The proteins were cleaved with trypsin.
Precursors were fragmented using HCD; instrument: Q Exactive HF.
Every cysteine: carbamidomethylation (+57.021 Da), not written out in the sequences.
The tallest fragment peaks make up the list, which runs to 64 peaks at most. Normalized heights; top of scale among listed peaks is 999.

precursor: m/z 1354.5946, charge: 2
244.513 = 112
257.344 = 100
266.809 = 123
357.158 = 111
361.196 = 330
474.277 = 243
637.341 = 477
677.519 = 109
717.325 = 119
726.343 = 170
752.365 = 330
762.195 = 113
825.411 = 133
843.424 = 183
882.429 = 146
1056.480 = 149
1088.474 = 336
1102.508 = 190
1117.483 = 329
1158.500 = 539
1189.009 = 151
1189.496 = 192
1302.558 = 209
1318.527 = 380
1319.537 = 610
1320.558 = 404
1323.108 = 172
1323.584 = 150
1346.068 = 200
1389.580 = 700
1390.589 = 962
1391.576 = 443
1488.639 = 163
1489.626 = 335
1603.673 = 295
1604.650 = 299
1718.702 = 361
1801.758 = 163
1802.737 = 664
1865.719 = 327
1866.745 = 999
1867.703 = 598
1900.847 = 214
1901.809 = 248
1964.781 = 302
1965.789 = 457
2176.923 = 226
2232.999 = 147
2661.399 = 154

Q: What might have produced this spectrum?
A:
1. FGQGSGPIVM(ox)DDVACGGYEDYLWR (prob. 99%)

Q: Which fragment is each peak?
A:
  361.196 y2+
  474.277 y3+
  637.341 y4+
  752.365 y5+
  1158.500 y9+
  1318.527 y10+
  1389.580 y11+
  1488.639 y12+
  1603.673 y13+
  1718.702 y14+
  1865.719 y15+
  1964.781 y16+
  843.424 b9+
  1390.589 b14+
  726.343 b8-H2O+
  825.411 b9-H2O+
  1088.474 b11-NH3+
  1302.558 b13-NH3+
  1346.068 precursor-NH3++
  1319.537 y10+ iso1
  1965.789 y16+ iso1

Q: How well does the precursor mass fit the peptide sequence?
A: With a calculated m/z of 1354.5914, the error comes to +2.3 ppm.

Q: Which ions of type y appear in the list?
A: y2, y3, y4, y5, y9, y10, y11, y12, y13, y14, y15 and y16.

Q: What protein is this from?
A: Scavenger receptor cysteine-rich domain-containing protein DMBT1 (Dmbt1, Q60997, Mus musculus), residues 92 to 115.

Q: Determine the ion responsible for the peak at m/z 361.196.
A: Ion y2+ is the peak at m/z 361.196: the last 2 residues (WR), charge 1+.